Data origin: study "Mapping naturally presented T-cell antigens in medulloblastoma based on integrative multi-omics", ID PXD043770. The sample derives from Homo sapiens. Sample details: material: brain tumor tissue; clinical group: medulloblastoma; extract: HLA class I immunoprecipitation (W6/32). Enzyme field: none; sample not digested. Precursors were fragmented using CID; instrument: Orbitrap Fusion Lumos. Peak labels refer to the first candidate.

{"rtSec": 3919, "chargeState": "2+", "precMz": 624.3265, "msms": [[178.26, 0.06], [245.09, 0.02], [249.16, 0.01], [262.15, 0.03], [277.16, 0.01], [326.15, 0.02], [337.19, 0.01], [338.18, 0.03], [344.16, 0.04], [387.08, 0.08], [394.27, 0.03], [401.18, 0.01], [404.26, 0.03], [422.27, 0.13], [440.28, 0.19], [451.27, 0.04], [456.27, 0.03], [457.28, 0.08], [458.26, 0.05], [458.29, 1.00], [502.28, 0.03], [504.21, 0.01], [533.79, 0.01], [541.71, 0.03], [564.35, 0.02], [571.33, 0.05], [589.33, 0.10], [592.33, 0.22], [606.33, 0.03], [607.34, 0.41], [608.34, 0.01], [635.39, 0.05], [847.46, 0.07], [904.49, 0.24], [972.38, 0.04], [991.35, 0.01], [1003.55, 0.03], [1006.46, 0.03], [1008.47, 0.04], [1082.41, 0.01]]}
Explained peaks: y2 +RY (338.18), y3 +L (451.27), y4 +I (564.35), y5 +A (635.39), y7 +PD (847.46), y8 +G (904.49), y9 +V (1003.55), y9^2 (502.28), b2 +M[Oxidation]P (245.09), b3 +V (344.16), b4 +G (401.18), b10^2 (533.79), b3-18 (326.15), b4-64 (337.19), precursor-64^2 (592.33)
Peptide candidates:
  M[Oxidation]PVGPDAILRY [99%]
Mods: oxidation on M1 | Formula: C56H90N14O16S | Theoretical neutral mass: 1246.6380 Da | Precursor mass error: +0.4 ppm | Share of listed intensity explained: 25% | Bond coverage: 8 of 10 | Protein match: Large proline-rich protein BAG6 (BAG6, P46379) | Location: 929-939 | Organism: Homo sapiens | Precursor neutral mass: 1246.638 Da | Residues whose order the peaks leave open: M1-P2, P5-D6